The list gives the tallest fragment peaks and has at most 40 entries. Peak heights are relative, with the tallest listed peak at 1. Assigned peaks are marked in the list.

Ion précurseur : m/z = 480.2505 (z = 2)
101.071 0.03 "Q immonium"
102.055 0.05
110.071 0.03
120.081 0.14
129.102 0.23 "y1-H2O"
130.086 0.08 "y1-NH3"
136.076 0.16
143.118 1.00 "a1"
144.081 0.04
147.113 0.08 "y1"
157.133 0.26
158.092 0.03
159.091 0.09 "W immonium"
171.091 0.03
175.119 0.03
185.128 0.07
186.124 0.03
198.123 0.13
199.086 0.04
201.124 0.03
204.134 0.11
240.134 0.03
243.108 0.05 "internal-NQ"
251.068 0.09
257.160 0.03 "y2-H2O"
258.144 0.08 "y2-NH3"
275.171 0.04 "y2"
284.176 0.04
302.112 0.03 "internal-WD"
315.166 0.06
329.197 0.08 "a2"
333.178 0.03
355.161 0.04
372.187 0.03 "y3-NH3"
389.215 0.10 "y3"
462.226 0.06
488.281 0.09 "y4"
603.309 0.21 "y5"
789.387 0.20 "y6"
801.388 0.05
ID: [Carbamidomethyl]-IWDVNQK
ID confidence: good, 90%
Next best: nothing close
Mods: carbamidomethylation on the N-terminus; Calculated mass: 958.4872 Da; Mass error: -0.8 ppm; Share of listed intensity explained: 61%; Cleavages seen: 6 of 6; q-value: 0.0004; From protein: Interleukin-1 receptor antagonist protein (IL1RN, P18510); Protein positions: 40-46; Taxon: Homo sapiens; Residues whose order the peaks leave open: none

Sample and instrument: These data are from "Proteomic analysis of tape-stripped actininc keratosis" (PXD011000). The sample originates from Homo sapiens. Sample details: material: skin stratum corneum (tape strip); clinical group: normal skin. Digestion was done with trypsin. Which instrument and fragmentation? Q Exactive and HCD.